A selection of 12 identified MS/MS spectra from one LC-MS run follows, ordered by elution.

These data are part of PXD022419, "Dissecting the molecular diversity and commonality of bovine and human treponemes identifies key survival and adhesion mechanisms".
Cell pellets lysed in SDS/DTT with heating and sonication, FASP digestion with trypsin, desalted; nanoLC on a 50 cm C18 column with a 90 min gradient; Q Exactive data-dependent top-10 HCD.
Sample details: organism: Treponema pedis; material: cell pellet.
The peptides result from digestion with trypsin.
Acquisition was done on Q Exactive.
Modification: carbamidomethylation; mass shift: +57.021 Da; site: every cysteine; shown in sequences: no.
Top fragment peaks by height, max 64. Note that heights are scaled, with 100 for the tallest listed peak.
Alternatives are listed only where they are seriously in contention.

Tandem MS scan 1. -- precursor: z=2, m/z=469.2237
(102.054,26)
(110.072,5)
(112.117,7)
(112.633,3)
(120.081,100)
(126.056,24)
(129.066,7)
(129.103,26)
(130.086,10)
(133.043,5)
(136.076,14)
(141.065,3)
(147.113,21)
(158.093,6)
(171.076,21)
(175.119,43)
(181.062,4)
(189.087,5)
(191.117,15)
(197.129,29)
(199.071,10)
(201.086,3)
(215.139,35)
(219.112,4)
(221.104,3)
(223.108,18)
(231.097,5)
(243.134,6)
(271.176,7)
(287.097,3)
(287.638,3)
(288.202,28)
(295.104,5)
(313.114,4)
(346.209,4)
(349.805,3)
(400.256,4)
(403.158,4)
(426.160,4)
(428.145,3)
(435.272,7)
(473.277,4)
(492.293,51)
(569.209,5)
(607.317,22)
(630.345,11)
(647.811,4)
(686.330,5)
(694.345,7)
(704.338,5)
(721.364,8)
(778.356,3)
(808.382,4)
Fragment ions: 102.05 a1; 120.08 immonium F; 158.09 y1-17; 175.12 y1; 189.09 a2; 199.07 b2-18; 271.18 y2-17; 287.10 int NDG; 288.20 y2; 313.11 b3-18; 428.15 b4-18; 435.27 y3; 492.29 y4; 607.32 y5; 704.34 y6-17; 721.36 y6
Candidate peptides:
  ESNDGFIR	0.99
Mods: none
Calculated mass: 936.4301 Da
Backbone bonds with an ion: 6 of 7
Order not shown by the fragments: E1-S2

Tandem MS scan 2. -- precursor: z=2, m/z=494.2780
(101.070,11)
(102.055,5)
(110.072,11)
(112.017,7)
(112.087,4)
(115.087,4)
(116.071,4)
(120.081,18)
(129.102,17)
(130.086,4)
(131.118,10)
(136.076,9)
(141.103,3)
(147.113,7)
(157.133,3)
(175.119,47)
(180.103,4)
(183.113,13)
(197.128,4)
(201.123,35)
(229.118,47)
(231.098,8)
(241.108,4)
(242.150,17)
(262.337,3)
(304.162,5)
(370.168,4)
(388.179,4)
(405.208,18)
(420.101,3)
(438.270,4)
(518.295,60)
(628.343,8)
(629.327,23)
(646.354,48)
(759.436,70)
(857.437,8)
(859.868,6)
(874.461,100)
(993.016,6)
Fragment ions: 101.07 immonium Q; 102.06 immonium E; 112.09 immonium R-17; 175.12 y1; 201.12 a2; 229.12 b2; 231.10 int TE; 242.15 int LQ; 304.16 y2; 388.18 y3-17; 405.21 y3; 518.30 y4; 628.34 y5-18; 629.33 y5-17; 646.35 y5; 759.44 y6; 857.44 y7-17; 874.46 y7
Candidate peptides:
  IDLQLTER	0.99
Mods: none
Calculated mass: 986.5397 Da
Backbone bonds with an ion: 7 of 7
Order not shown by the fragments: none

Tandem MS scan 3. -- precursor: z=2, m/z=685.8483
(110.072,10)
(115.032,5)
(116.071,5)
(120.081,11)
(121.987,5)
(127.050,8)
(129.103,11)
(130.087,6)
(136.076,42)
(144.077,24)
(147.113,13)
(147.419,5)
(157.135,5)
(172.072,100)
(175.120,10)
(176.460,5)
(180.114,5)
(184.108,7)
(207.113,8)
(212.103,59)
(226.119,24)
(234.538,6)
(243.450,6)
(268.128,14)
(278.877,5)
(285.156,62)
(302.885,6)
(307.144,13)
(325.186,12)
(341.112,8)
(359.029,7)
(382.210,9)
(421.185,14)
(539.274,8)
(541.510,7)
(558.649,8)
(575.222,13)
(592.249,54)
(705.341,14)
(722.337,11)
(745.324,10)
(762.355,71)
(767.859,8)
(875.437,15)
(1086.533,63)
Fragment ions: 129.10 y1-18; 130.09 y1-17; 144.08 a2; 147.11 y1; 172.07 b2; 184.11 int PN-28; 212.10 int PN; 268.13 b3-17; 285.16 b3; 307.14 y2; 325.19 int LPN; 382.21 b4; 421.19 y3; 575.22 y5-17; 592.25 y5; 705.34 y6; 745.32 y7-17; 762.36 y7; 875.44 y8; 1086.53 y10
Candidate peptides:
  NGLPNIGIGNNCK	0.99
Mods: only the fixed ones
Calculated mass: 1369.6772 Da
Backbone bonds with an ion: 10 of 12
Order not shown by the fragments: N1-G2, G9-N10

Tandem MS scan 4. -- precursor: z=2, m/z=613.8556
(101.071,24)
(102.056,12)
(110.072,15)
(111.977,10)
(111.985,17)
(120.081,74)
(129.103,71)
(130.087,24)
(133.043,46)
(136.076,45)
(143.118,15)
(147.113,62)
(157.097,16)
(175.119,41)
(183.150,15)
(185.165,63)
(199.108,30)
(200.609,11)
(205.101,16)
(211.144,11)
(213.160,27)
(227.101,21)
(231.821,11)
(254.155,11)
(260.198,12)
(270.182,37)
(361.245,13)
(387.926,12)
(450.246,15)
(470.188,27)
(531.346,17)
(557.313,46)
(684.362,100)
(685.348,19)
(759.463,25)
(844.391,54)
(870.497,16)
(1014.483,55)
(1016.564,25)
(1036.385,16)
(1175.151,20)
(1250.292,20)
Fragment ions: 101.07 immonium Q; 102.06 immonium E; 129.10 y1-18; 130.09 y1-17; 147.11 y1; 183.15 a2; 211.14 b2; 260.20 y2; 361.25 y3; 470.19 int PEQD; 531.35 y5; 557.31 y10^2; 759.46 y7; 870.50 y8-17; 1016.56 y9
Candidate peptides:
  LPEQDIAVTLK	0.99
Mods: none
Calculated mass: 1225.6918 Da
Backbone bonds with an ion: 7 of 10
Order not shown by the fragments: E3-Q4, D5-I6, A7-V8

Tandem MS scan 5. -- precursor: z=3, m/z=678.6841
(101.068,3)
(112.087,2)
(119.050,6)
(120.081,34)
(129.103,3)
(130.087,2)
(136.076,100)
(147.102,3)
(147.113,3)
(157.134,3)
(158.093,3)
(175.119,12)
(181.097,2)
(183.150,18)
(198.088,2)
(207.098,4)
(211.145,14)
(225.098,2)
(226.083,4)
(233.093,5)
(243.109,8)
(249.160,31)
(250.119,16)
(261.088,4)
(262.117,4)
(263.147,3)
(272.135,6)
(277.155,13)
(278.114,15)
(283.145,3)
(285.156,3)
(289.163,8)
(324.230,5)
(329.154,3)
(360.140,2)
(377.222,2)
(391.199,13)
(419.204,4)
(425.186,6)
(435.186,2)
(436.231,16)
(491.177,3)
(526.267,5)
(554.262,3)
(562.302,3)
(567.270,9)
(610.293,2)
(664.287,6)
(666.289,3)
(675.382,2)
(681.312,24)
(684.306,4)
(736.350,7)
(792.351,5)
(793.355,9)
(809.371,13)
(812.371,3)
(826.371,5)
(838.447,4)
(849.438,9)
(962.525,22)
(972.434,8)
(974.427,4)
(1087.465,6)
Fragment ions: 129.10 y1-18; 130.09 y1-17; 136.08 immonium Y; 147.11 y1; 285.16 int LGN; 562.30 y5; 610.29 b6; 675.38 y6; 826.37 b8; 838.45 y7
Candidate peptides:
  HNGTSISEISGIYLGNIMK	0.90
Mods: none
Calculated mass: 2033.0252 Da
Backbone bonds with an ion: 6 of 18
Order not shown by the fragments: H1-I6, S7-E8, I9-I12, G15-M18
Probably co-isolated: LAPIIITEEMVK/2 at m/z 678.90, with 377.22 y3; 736.35 y6; 849.44 y7; 962.53 y8

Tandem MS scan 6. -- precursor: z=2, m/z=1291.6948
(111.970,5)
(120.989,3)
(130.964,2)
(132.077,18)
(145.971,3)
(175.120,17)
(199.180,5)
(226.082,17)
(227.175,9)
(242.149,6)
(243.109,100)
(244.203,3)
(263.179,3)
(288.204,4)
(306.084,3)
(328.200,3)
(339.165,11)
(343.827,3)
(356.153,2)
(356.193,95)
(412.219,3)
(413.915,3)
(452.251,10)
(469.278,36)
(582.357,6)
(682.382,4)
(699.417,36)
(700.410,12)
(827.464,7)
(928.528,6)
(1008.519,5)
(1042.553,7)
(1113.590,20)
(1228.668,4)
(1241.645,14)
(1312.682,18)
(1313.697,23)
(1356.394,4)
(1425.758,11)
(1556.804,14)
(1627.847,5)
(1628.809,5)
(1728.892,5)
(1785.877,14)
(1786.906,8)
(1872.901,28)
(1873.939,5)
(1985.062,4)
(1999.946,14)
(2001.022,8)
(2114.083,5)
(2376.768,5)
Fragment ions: 175.12 y1; 199.18 int IL-28; 226.08 b2-17; 227.18 int IL; 242.15 int QI; 243.11 b2; 288.20 y2; 328.20 a3; 339.17 b3-17; 356.19 b3; 412.22 int PQSV; 452.25 b4-17; 469.28 b4; 582.36 b5; 682.38 y6-17; 699.42 y6; 827.46 y7; 928.53 y8; 1042.55 y9; 1113.59 y10; 1241.65 y11; 1312.68 y12; 1425.76 y13; 1556.80 y14; 1627.85 y15; 1728.89 y16; 2001.02 y19; 2114.08 y20
Candidate peptides:
  NQILIQSGTAMLAQANTQPQSVIR	0.99
Mods: none
Calculated mass: 2581.3646 Da
Backbone bonds with an ion: 17 of 23
Order not shown by the fragments: N1-Q2, Q6-G8, P19-V22

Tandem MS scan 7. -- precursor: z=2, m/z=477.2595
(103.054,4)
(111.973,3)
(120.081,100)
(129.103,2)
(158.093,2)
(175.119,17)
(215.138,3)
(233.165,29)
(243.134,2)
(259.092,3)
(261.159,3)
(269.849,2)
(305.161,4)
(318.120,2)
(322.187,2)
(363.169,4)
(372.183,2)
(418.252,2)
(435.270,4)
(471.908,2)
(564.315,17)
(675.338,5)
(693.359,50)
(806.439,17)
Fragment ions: 120.08 immonium F; 158.09 y1-17; 175.12 y1; 215.14 int LE-28; 233.17 a2; 243.13 int LE; 259.09 int EE; 261.16 b2; 305.16 y2-17; 322.19 y2; 418.25 y3-17; 435.27 y3; 564.32 y4; 675.34 y5-18; 693.36 y5; 806.44 y6
Candidate peptides:
  FLEELFR	0.99
Mods: none
Calculated mass: 952.5018 Da
Backbone bonds with an ion: 6 of 6
Order not shown by the fragments: none

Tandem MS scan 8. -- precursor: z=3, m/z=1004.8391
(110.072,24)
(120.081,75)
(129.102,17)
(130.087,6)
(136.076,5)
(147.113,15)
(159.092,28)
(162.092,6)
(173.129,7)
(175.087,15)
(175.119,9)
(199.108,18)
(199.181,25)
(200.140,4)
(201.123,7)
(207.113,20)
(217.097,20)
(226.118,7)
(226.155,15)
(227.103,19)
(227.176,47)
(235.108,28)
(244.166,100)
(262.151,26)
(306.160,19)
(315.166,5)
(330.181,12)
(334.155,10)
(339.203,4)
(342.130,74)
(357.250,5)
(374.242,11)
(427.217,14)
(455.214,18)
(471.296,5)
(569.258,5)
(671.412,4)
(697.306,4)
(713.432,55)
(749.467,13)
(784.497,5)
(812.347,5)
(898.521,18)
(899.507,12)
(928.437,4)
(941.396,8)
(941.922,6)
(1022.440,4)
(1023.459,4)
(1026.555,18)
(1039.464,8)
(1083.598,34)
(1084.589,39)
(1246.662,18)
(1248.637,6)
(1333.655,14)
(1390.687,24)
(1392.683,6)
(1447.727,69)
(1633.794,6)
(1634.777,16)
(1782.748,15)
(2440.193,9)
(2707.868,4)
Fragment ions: 110.07 immonium H; 120.08 immonium F; 129.10 y1-18; 130.09 y1-17; 147.11 y1; 207.11 a2; 217.10 b2-18; 226.16 y2-18; 235.11 b2; 244.17 y2; 315.17 int TVN; 330.18 b3-18; 342.13 int PED; 357.25 y3; 427.22 int SLPE; 455.21 int LPED; 471.30 y4; 569.26 int PEDIN; 671.41 y6; 784.50 y7
Candidate peptides:
  FSLPEDINQDEVSAHFENGVLTVNIPK	0.90
Mods: none
Calculated mass: 3011.4876 Da
Backbone bonds with an ion: 7 of 26
Order not shown by the fragments: F1-S2, L3-V20, T22-V23

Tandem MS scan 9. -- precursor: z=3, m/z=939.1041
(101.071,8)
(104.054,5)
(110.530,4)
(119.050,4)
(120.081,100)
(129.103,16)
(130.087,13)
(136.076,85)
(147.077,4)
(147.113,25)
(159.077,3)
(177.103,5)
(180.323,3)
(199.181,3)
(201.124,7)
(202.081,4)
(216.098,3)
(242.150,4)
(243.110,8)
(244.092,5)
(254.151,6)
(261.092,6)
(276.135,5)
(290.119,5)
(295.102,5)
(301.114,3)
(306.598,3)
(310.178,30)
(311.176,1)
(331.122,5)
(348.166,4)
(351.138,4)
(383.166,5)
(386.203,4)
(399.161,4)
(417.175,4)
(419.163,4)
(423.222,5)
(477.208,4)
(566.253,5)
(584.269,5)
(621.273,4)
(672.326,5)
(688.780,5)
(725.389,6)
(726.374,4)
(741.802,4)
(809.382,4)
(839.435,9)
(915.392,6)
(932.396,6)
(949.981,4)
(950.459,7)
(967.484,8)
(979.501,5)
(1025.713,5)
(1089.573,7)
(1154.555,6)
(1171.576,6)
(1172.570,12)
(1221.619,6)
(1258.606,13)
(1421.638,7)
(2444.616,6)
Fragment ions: 101.07 immonium Q; 104.05 immonium M; 120.08 immonium F; 129.10 y1-18; 130.09 y1-17; 136.08 immonium Y; 147.08 y2-17^2; 147.11 y1; 159.08 b2; 201.12 int SL; 202.08 int NS; 216.10 int QS; 243.11 int NQ; 254.15 b3-18; 261.09 int ME; 276.14 int FQ; 290.12 int SAM; 310.18 y2; 386.20 b4; 417.18 int NSNT; 419.16 int SAME; 477.21 int FQNS; 584.27 b6-17; 672.33 b7; 725.39 y6; 839.44 y7; 915.39 b9-17; 950.46 y8-17; 967.48 y8; 1154.56 y10-17; 1171.58 y10; 1258.61 y11
Candidate peptides:
  ASLNQSAMEFSDLYSGFQNSNTIYK	0.90
Mods: none
Calculated mass: 2814.2807 Da
Backbone bonds with an ion: 10 of 24
Order not shown by the fragments: A1-S2, L3-N4, Q5-A7, M8-Y14, G16-F17, S20-I23

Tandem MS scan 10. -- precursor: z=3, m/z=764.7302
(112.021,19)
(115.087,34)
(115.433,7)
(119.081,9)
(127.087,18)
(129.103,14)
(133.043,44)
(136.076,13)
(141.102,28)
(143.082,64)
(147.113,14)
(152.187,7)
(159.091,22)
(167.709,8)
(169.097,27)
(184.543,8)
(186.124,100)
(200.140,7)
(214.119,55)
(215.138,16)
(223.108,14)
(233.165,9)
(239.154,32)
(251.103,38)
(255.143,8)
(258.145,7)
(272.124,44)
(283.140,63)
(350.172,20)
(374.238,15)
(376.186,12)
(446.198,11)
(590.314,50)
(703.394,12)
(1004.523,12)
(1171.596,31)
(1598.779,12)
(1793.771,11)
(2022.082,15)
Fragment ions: 129.10 y1-18; 133.04 immonium C(cam); 136.08 immonium Y; 141.10 int PA-28; 147.11 y1; 159.09 immonium W; 169.10 int PA; 186.12 a2; 214.12 b2; 223.11 int SY-28; 251.10 int SY; 283.14 b3-18; 350.17 int VSY; 374.24 y3; 446.20 b4-18; 590.31 y5; 703.39 y6; 1171.60 y10; 1598.78 y14-18
Candidate peptides:
  NVSYVLLATCPANWLSENIK	0.90
Mods: only the fixed ones
Calculated mass: 2291.1620 Da
Backbone bonds with an ion: 6 of 19
Order not shown by the fragments: N1-V2, S3-C10, P11-W14, S16-E17, N18-I19

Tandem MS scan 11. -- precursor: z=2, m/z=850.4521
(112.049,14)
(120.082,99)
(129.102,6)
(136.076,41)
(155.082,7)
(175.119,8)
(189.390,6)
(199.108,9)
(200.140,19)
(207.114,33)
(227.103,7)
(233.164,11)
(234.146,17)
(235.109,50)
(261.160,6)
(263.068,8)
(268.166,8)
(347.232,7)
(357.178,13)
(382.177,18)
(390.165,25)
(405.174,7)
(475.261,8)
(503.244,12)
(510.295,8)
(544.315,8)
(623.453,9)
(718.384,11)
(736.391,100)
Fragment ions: 120.08 immonium F; 129.10 y1-18; 136.08 immonium Y; 199.11 int PE-28; 207.11 a2; 227.10 int PE; 233.16 int FL-28; 234.15 y2; 235.11 b2; 261.16 int FL; 347.23 y3; 357.18 int LEN; 382.18 b3; 390.17 int PEY; 510.30 y4; 718.38 y6-18; 736.39 y6
Candidate peptides:
  YAFLENLLPEYLSK	0.90
Mods: none
Calculated mass: 1698.8869 Da
Backbone bonds with an ion: 6 of 13
Order not shown by the fragments: Y1-A2, L4-L8, P9-E10, S13-K14

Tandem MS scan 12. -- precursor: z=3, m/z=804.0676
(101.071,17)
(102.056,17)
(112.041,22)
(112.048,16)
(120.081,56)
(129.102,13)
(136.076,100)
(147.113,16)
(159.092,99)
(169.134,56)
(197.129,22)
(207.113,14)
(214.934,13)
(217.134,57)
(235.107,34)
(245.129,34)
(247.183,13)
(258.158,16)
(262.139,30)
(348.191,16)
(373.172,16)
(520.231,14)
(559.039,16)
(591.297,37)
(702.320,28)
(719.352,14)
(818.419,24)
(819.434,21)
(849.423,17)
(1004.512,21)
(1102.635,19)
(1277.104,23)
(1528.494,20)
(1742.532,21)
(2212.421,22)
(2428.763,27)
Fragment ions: 101.07 immonium Q; 102.06 immonium E; 120.08 immonium F; 129.10 y1-18; 136.08 immonium Y; 147.11 y1; 159.09 immonium W; 207.11 a2; 217.13 int PF-28; 235.11 b2; 245.13 int PF; 262.14 y2; 348.19 b3; 373.17 y3-18; 591.30 y5; 719.35 y6; 818.42 y7; 1004.51 y8
Candidate peptides:
  YALLDSEQEPFIWVQSLEDK	0.90
Mods: none
Calculated mass: 2409.1740 Da
Backbone bonds with an ion: 8 of 19
Order not shown by the fragments: Y1-A2, L4-I12, S16-E18